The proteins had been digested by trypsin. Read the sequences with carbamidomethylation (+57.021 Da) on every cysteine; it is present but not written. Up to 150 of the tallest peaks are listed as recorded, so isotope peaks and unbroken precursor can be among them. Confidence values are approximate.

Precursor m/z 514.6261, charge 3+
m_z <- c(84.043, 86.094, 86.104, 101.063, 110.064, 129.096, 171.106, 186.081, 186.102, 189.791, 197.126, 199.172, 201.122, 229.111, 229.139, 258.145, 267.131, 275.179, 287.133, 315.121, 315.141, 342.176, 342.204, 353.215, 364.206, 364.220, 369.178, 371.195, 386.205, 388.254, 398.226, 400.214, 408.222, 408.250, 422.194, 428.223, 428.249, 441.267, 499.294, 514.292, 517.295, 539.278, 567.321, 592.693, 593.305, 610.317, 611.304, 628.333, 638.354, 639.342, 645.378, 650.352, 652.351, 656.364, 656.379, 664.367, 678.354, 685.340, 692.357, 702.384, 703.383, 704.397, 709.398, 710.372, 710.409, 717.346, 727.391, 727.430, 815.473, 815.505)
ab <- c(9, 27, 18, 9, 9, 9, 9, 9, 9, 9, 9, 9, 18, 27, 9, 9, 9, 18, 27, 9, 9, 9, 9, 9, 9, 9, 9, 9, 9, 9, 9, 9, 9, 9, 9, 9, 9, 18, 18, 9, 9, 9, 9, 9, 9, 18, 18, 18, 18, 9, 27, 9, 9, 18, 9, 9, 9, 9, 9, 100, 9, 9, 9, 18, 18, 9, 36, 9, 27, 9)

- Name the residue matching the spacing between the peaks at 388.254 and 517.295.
  Observed difference: 129.041. Matching residue: glutamate (E). Residue mass: 129.043.

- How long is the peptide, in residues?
  It has 14 residues.

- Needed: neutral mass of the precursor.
  It comes to 1540.856 Da, via (m/z − 1.00728) × 3.

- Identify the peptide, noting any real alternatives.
  VELVTNALGQEIQK
Estimated confidence: very strong, 99%
Alternative assignments: -

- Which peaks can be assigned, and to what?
  imm E-H2O at 84.043, imm L/I at 86.094, a2 at 201.122, y2-NH3 at 258.145, internal-TNA at 287.133, b3 at 342.204, internal-QEI at 371.195, internal-VTNA at 386.205, y3 at 388.254, internal-LVTN at 428.249, b4 at 441.267, y4-H2O at 499.294, y4 at 517.295, y5-NH3 at 628.333, b6-H2O at 638.354, b6-NH3 at 639.342, b6 at 656.364, y6-NH3 at 685.340, y6 at 702.384, y6 13C at 703.383, b7-H2O at 709.398, b7-NH3 at 710.372, b7 at 727.391, y7 at 815.473